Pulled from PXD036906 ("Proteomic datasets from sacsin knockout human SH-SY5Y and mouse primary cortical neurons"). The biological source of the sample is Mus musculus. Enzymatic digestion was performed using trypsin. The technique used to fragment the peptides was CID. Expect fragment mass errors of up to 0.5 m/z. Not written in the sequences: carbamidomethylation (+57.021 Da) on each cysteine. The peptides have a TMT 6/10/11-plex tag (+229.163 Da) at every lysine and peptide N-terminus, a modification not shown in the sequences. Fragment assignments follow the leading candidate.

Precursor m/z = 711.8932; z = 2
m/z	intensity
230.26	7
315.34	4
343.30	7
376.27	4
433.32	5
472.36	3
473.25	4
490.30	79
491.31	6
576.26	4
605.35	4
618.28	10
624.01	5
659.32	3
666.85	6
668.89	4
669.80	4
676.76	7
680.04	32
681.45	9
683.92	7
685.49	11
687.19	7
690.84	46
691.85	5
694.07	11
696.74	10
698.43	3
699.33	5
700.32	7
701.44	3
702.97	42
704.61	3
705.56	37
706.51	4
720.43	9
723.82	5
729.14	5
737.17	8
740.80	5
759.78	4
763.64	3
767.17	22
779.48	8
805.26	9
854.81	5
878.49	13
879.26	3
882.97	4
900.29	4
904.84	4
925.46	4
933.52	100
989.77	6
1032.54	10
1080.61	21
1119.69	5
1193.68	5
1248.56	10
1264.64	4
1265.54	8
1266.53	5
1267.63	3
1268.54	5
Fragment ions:
| m/z | ion |
|---|---|
| 933.52 | y8 or b6 |
| 490.30 | y4 or b2 |
| 702.97 | precursor-H2O++ |
| 705.56 | b4 |
| 1080.61 | y9 |
| 1032.54 | b7 |
| 1248.56 | b9 |
| 618.28 | b3 |
| 805.26 | y7 |
| 343.30 | b1 |
| 700.32 | y6-H2O |
| 1119.69 | b8 |
| 315.34 | a1 |
| 605.35 | y5 |
| 706.51 | b4 isotope |
Call: LFQSLDVSER
Reliability: confident, 99%
Modified residues: only the fixed ones
Precursor error: +0.1 ppm
Protein match: TBC domain-containing protein kinase-like protein (Tbck, Q8BM85)
Position in protein: 203-212
Stretches of unproven order: F2-Q3, D6-V7